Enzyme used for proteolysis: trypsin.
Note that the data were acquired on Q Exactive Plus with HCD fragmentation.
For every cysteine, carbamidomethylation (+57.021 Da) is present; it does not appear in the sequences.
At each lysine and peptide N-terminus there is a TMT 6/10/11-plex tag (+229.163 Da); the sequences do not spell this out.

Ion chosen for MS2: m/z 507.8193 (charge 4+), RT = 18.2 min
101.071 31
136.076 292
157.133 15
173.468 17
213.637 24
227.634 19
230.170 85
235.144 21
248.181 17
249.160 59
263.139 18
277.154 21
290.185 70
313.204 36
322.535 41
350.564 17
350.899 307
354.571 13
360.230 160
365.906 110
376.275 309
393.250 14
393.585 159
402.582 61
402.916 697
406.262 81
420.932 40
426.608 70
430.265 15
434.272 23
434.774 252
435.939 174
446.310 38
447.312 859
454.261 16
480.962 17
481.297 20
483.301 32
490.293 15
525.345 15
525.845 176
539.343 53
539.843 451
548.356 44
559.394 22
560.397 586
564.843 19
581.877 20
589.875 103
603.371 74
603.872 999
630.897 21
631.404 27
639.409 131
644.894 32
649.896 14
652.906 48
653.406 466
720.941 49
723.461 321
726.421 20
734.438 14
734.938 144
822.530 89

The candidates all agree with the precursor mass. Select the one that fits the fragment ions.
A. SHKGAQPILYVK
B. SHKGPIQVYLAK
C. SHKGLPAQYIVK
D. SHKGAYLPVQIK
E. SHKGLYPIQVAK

B, i.e. SHKGPIQVYLAK.

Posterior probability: 0.99
Ions assigned: 101.07 -> Imm-Q | 136.08 -> Imm-Y | 227.63 -> b(2)²⁺ | 230.17 -> intact tag | 235.14 -> internal-VY-CO | 249.16 -> internal-YL-CO | 263.14 -> internal-VY | 277.15 -> internal-YL | 290.19 -> b(4)³⁺ | 322.54 -> b(5)³⁺ | 360.23 -> b(6)³⁺ | 376.28 -> y(1) | 402.92 -> b(7)³⁺ | 406.26 -> b(3)²⁺ | 434.77 -> b(4)²⁺ | 435.94 -> b(8)³⁺ | 447.31 -> y(2) | 454.26 -> b(2) | 483.30 -> b(5)²⁺ | 490.29 -> b(9)³⁺ | 539.84 -> b(6)²⁺ | 560.40 -> y(3) | 603.87 -> b(7)²⁺ | 644.89 -> b(8)-NH3²⁺ | 653.41 -> b(8)²⁺ | 723.46 -> y(4) | 726.42 -> b(9)-NH3²⁺ | 734.94 -> b(9)²⁺ | 822.53 -> y(5)